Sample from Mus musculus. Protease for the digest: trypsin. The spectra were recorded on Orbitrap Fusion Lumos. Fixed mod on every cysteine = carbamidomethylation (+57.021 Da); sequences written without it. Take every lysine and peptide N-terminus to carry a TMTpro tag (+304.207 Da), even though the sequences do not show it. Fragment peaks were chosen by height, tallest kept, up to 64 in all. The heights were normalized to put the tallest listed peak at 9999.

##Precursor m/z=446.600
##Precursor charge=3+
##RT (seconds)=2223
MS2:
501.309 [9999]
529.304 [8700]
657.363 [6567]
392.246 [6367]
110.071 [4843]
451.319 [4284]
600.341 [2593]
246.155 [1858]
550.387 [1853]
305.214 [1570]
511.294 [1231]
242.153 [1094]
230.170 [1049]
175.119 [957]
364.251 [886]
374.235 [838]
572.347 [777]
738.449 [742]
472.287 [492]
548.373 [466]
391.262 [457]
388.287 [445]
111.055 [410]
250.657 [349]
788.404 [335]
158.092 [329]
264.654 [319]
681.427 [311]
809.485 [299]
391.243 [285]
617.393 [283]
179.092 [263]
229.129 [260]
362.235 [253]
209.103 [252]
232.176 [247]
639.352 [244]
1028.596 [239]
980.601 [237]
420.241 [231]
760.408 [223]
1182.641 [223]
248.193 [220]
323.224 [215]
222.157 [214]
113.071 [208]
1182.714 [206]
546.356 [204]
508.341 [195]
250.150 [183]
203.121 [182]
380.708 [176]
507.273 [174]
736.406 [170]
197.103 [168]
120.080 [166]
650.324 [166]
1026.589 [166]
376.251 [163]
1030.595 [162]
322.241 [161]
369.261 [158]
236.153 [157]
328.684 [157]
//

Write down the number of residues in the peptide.
The peptide is 7 residues long.

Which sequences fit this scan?
SHAGMVK (confidence 99%)

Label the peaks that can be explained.
a2 = 501.309, b2 = 529.304, b4 = 657.363, b1 = 392.246, immonium H = 110.071, y1 = 451.319, b3 = 600.341, y2 = 550.387, whole tag = 305.214, b2-H2O = 511.294, a1 = 364.251, a3 = 572.347, y4 = 738.449, b5 = 788.404, y3 = 681.427, y5 = 809.485, int. HA = 209.103, b4-H2O = 639.352, a5 = 760.408

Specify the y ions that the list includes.
y1, y2, y3, y4 and y5.

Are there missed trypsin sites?
No missed sites.